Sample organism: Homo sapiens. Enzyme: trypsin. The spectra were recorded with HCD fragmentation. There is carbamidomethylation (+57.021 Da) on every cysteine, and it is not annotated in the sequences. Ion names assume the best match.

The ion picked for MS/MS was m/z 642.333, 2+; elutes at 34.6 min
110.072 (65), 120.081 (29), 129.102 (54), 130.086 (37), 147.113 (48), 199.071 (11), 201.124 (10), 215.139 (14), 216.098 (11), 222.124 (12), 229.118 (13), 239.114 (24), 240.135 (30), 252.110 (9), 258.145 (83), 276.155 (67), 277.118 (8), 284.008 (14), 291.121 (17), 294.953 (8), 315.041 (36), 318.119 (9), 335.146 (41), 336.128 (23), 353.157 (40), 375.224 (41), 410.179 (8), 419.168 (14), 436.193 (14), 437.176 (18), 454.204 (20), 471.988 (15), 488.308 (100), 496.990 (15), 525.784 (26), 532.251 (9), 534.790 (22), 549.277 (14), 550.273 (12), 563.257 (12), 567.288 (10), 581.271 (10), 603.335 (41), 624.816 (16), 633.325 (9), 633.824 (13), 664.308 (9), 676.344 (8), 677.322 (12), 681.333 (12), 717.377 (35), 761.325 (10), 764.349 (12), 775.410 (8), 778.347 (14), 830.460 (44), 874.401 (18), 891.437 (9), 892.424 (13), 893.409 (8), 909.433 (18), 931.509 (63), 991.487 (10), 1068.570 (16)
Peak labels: 147.11 is y1 +K, 276.16 is y2 +E, 375.22 is y3 +V, 488.31 is y4 +L, 603.34 is y5 +N[Deamidated], 717.38 is y6 +N, 830.46 is y7 +L, 931.51 is y8 +T, 1068.57 is y9 +H, 534.79 is y9 2+, 216.10 is b2 +TN, 353.16 is b3 +H, 454.20 is b4 +T, 567.29 is b5 +L, 681.33 is b6 +N, 129.10 is y1-H2O, 130.09 is y1-NH3, 258.15 is y2-H2O, 525.78 is y9-H2O 2+, 199.07 is b2-NH3, 335.15 is b3-H2O, 336.13 is b3-NH3, 436.19 is b4-H2O, 437.18 is b4-NH3, 549.28 is b5-H2O, 664.31 is b6-NH3, 778.35 is b7-H2O, 891.44 is b8-H2O, 892.42 is b8-NH3, 991.49 is b9-NH3, 633.33 is p-H2O 2+, 633.82 is p-NH3 2+, 201.12 is internal N[Deamidated]L-CO, 215.14 is internal TL, 229.12 is internal N[Deamidated]L, 239.11 is internal HT, 252.11 is internal NH, 110.07 is imm H
Sequence: TNHTLNN[Deamidated]LVEK
Conf.: 0.98
Modifications: deamidation on N7
Formula: C54H90N16O20
Theoretical neutral mass: 1282.6517 Da
Cleavages seen: 9 of 10
Measured neutral mass: 1282.651 Da
Order not shown by the fragments: T1-N2